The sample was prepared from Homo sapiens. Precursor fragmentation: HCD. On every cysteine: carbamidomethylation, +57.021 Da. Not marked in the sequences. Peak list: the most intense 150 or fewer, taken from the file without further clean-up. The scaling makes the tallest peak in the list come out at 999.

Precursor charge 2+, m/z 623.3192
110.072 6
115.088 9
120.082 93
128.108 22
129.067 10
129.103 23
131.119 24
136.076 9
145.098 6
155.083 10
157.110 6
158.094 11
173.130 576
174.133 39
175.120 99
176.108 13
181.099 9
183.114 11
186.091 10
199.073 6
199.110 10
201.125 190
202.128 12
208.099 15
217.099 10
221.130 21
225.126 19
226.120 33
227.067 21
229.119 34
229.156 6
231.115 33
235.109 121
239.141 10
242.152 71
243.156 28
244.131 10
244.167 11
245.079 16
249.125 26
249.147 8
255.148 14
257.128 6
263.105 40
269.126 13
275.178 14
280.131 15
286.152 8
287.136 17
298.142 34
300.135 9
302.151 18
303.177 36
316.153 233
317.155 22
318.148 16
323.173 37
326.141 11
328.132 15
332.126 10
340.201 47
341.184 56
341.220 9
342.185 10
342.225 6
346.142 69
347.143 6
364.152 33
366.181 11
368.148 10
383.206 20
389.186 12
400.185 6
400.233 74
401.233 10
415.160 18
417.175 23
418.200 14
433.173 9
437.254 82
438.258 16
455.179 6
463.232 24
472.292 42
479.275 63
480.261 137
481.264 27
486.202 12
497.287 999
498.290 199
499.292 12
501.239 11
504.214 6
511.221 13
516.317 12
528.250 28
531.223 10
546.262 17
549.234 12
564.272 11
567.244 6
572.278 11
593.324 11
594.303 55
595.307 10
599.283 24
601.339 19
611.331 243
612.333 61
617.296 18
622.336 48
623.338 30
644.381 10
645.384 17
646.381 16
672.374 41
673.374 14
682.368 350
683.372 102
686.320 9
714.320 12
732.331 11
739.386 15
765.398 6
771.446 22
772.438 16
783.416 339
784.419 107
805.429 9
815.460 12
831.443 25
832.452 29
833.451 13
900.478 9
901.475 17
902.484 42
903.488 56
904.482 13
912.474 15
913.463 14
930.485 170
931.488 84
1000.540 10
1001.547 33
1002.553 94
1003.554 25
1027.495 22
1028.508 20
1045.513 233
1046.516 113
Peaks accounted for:
m/z 175.120: y1
m/z 303.177: y2
m/z 400.233: y3
m/z 497.287: y4
m/z 611.331: y5
m/z 682.368: y6
m/z 783.416: y7
m/z 930.485: y8
m/z 1045.513: y9
m/z 201.125: b2
m/z 316.153: b3
m/z 564.272: b5
m/z 157.110: y1-H2O
m/z 158.094: y1-NH3
m/z 286.152: y2-NH3
m/z 383.206: y3-NH3
m/z 479.275: y4-H2O
m/z 480.261: y4-NH3
m/z 594.303: y5-NH3
m/z 765.398: y7-H2O
m/z 912.474: y8-H2O
m/z 913.463: y8-NH3
m/z 1027.495: y9-H2O
m/z 183.114: b2-H2O
m/z 298.142: b3-H2O
m/z 546.262: b5-H2O
m/z 617.296: b6-H2O
m/z 732.331: b7-NH3
m/z 173.130: a2
m/z 186.091: int. AN
m/z 221.130: int. FT-CO
m/z 226.120: int. PQ
m/z 229.119: int. LN[+0.9840]
m/z 231.115: int. FT-H2O
m/z 235.109: int. N[+0.9840]F-CO
m/z 249.125: int. FT
m/z 263.105: int. N[+0.9840]F
m/z 269.126: int. TAN-H2O
m/z 287.136: int. TAN
m/z 323.173: int. PPQ
m/z 346.142: int. N[+0.9840]FT-H2O
m/z 364.152: int. N[+0.9840]FT
m/z 120.082: F immonium
m/z 174.133: a2 isotope
m/z 202.128: b2 isotope
m/z 317.155: b3 isotope
m/z 347.143: int. N[+0.9840]FT-H2O isotope
m/z 401.233: y3 isotope
m/z 481.264: y4-NH3 isotope
m/z 498.290: y4 isotope
m/z 499.292: y4 2nd isotope
m/z 595.307: y5-NH3 isotope
m/z 612.333: y5 isotope
m/z 683.372: y6 isotope
m/z 784.419: y7 isotope
m/z 931.488: y8 isotope
m/z 1046.516: y9 isotope
Best hit: SLN[+0.9840]FTANPPQR
How sure: 0.99
Mods: deamidation on N3; Chemical formula: C54H84N16O18; Precursor error: +7.1 ppm; Source protein: Tectonic-1 (TCTN1, Q2MV58); Organism: Homo sapiens; Measured neutral mass: 1244.624 Da; Order not fixed by the main ion series: S1-L2